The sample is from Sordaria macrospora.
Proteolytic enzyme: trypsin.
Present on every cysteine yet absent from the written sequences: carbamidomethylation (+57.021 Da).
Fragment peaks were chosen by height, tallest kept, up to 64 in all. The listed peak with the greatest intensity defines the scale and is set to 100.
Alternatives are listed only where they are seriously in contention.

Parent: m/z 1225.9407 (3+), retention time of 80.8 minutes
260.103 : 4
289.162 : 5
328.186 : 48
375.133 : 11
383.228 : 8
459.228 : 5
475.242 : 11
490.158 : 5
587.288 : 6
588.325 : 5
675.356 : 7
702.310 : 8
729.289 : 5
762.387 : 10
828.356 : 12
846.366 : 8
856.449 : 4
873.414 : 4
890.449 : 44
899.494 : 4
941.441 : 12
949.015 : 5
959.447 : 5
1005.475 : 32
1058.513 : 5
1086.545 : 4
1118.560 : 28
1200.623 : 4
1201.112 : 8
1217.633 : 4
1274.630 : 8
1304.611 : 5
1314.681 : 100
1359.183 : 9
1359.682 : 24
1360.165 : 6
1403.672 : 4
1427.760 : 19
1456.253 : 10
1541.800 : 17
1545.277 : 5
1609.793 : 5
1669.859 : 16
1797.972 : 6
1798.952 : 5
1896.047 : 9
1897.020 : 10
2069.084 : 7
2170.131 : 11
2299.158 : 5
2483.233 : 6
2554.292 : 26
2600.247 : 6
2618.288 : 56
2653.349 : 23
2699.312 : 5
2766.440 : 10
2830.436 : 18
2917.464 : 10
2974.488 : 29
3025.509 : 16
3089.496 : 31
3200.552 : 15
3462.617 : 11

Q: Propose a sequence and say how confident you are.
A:
1) VLDMQDGSIVAM(ox)TETGDVKQNLPVIDQSSLWNR	99%

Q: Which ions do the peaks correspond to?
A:
289.162	y2
475.242	y3
588.325	y4
675.356	y5
762.387	y6
890.449	y7
1005.475	y8
1118.560	y9
1217.633	y10
1314.681	y11
1427.760	y12
1541.800	y13
1669.859	y14
1797.972	y15
899.494	y15^2
1897.020	y16
949.015	y16^2
2069.084	y18
2170.131	y19
2299.158	y20
1200.623	y21^2
2618.288	y23
1359.183	y24^2
2830.436	y25
2917.464	y26
2974.488	y27
3089.496	y28
1545.277	y28^2
328.186	b3
459.228	b4
587.288	b5
702.310	b6
846.366	b8
959.447	b9
1058.513	b10
873.414	y7-17
2554.292	y23-64
2600.247	y23-18
2699.312	y24-18
2766.440	y25-64
3025.509	y28-64
3200.552	y29-17
828.356	b8-18
941.441	b9-18
2653.349	b25-18
375.133	internal DMQ
490.158	internal DMQD
1359.682	y24^2 iso1

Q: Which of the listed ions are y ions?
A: y2, y3, y4, y5, y6, y7, y8, y9, y10, y11, y12, y13, y14, y15, y16, y18, y19, y20, y21, y23, y24, y25, y26, y27 and y28.

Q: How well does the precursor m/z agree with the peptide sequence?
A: Since the calculated m/z is 1225.9379, the error works out to +2.2 ppm.